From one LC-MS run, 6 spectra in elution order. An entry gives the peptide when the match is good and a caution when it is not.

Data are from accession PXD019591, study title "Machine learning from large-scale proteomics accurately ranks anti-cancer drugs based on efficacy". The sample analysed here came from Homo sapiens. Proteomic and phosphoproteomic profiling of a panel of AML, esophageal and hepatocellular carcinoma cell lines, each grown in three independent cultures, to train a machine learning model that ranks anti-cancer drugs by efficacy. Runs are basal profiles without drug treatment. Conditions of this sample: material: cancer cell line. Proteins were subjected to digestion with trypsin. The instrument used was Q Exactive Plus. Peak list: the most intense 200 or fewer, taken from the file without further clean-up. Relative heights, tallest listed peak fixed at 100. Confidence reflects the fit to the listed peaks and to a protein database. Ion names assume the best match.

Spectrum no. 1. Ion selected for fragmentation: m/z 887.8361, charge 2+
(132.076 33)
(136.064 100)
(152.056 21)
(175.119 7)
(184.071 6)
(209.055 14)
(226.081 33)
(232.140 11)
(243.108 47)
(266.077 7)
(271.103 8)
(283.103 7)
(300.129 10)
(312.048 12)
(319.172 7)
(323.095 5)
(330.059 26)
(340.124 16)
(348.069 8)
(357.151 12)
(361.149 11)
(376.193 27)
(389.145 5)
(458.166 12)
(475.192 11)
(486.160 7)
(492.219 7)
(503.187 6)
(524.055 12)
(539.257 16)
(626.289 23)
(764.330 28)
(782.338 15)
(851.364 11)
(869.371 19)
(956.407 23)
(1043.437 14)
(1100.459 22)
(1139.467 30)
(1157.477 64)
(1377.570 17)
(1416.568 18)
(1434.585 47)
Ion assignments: 175.119 y1, 232.140 y2, 319.172 y3, 376.193 y4, 539.257 y5, 626.289 y6, 243.108 b2, 300.129 b3, 357.151 b4, 782.338 y8-H3PO4, 869.371 y9-H3PO4, 956.407 y10-H3PO4, 1043.437 y11-H3PO4, 1100.459 y12-H3PO4, 1157.477 y13-H3PO4, 1377.570 y15-H3PO4, 1434.585 y16-H3PO4, 226.081 b2-NH3, 283.103 b3-NH3, 340.124 b4-NH3, 503.187 b5-NH3
Candidates: {"NQGGYGGSSSSS[+79.9663]SYGSGR": "tentative", "NQGGYGGSSSS[+79.9663]SSYGSGR": "doubtful", "NQGGYGGSSS[+79.9663]SSSYGSGR": "doubtful"}

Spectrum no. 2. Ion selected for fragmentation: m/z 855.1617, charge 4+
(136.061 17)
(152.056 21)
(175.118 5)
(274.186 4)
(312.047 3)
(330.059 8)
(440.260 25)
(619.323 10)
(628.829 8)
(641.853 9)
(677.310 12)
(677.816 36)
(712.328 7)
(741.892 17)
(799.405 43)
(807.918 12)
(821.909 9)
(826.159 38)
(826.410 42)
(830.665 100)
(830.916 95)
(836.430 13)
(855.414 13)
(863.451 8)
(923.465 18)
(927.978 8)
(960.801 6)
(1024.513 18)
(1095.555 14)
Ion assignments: 175.118 y1, 274.186 y2, 641.853 b13(2+), 741.892 b15(2+), 799.405 b16(2+), 863.451 b17(2+), 927.978 b18(2+), 960.801 b28(3+), 440.260 y4-H3PO4, 836.430 y8-H3PO4, 923.465 y9-H3PO4, 1024.513 y10-H3PO4, 1095.555 y11-H3PO4, 830.665 precursor-H3PO4(4+), 830.916 precursor-H3PO4(4+)+i
Candidates: {"GPPRPRPAPAVGEAEDKENQQATSGPNQPS[+79.9663]VR": "fairly confident"}

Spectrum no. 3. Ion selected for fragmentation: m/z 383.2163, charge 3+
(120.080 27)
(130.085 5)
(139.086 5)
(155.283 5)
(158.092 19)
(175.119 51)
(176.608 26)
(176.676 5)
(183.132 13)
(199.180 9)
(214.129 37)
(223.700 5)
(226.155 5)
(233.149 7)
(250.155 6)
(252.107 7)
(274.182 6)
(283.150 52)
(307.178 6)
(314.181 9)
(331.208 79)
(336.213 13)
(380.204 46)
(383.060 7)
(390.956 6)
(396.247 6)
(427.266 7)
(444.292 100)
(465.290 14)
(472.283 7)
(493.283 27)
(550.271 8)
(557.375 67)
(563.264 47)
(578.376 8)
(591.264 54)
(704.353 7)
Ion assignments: 175.119 y1, 331.208 y3, 444.292 y4, 557.375 y5, 214.129 b2, 591.264 b5, 704.353 b6, 158.092 y1-NH3, 314.181 y3-NH3, 427.266 y4-NH3, 283.150 b3-H3PO4, 380.204 b4-H3PO4, 493.283 b5-H3PO4
Candidates: {"RGS[+79.9663]PLLIGVR": "confident"}

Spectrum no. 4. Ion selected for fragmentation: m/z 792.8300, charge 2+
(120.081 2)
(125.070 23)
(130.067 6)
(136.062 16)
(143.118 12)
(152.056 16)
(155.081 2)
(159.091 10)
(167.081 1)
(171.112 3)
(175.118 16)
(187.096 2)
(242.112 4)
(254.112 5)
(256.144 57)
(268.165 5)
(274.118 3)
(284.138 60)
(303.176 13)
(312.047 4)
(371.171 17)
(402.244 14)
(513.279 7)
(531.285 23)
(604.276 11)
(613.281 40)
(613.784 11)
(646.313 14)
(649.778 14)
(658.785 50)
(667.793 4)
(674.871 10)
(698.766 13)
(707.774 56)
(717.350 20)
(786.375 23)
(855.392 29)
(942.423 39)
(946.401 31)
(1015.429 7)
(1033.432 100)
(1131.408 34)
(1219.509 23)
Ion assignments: 175.118 y1, 303.176 y2, 402.244 y3, 531.285 y4, 646.313 y5, 717.350 y6, 1131.408 y9, 707.774 y11(2+), 171.112 b2, 268.165 b3, 513.279 y4-H2O, 786.375 y7-H3PO4, 946.401 y8-H3PO4, 1033.432 y9-H3PO4, 1219.509 y10-H3PO4, 658.785 y11-H3PO4(2+), 698.766 y11-H2O(2+), 143.118 a2, 256.144 internal PW-CO, 274.118 internal WS, 284.138 internal PW, 371.171 internal PWS, 159.091 imm(W)
Candidates: {"GLPWSC[+57.0215]S[+79.9663]ADEVQR": "confident"}

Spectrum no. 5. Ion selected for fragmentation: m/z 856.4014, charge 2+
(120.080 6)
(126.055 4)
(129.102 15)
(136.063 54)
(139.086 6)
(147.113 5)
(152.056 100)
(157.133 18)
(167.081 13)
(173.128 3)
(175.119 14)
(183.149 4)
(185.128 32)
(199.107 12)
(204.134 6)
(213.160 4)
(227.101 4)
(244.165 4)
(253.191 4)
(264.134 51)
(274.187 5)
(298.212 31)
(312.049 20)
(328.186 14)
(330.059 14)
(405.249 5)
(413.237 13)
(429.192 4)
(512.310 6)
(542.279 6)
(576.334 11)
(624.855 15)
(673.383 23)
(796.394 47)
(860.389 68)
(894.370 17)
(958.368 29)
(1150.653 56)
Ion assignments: 175.119 y1, 274.187 y2, 958.368 y8, 185.128 b2, 298.212 b3, 512.310 b5, 860.389 y8-H3PO4, 894.370 y8-CH4SO, 157.133 a2, 328.186 internal LVD
Candidates: {"AILVDLEPGTM[+15.9949]DS[+79.9663]VR": "leaning", "AILVDLEPGT[+79.9663]M[+15.9949]DSVR": "doubtful"}

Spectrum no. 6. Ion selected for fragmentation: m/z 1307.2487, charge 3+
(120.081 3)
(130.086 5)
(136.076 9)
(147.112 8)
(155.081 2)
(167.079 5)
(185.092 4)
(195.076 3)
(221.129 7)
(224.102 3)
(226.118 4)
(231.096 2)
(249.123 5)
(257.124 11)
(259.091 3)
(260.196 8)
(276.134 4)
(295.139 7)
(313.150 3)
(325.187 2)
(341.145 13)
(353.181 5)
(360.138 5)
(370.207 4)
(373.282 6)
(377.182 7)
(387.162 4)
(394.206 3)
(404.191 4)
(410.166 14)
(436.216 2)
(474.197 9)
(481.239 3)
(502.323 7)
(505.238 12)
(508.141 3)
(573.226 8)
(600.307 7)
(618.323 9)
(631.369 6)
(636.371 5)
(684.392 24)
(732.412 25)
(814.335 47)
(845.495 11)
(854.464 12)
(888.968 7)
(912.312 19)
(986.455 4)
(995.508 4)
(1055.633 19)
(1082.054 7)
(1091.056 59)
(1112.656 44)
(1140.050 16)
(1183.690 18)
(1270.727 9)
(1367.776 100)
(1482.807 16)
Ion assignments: 147.112 y1, 260.196 y2, 373.282 y3, 502.323 y4, 631.369 y5, 732.412 y6, 845.495 y7, 1055.633 y9, 1112.656 y10, 1183.690 y11, 1270.727 y12, 1367.776 y13, 684.392 y13(2+), 1482.807 y14, 854.464 y16(2+), 1140.050 y21(2+), 249.123 b2, 377.182 b3, 505.238 b4, 618.323 b5, 130.086 y1-NH3, 888.968 y17-H3PO4(2+), 1091.056 y21-H3PO4(2+), 600.307 b5-H2O, 986.455 b8-H2O, 221.129 a2, 155.081 internal PG, 167.079 internal PS-H2O, 185.092 internal PS, 226.118 internal PQ, 231.096 internal TE, 257.124 internal QQ, 259.091 internal EE, 276.134 internal FQ, 313.150 internal PSAG, 341.145 internal PQD, 360.138 internal TEE, 370.207 internal QQI, 404.191 internal FQQ, 508.141 internal S[+79.9663]PQD, 120.081 imm(F), 136.076 imm(Y)
Candidates: {"TFQQIQEEEDDDYPGSYS[+79.9663]PQDPSAGPLLTEELIK": "fairly confident"}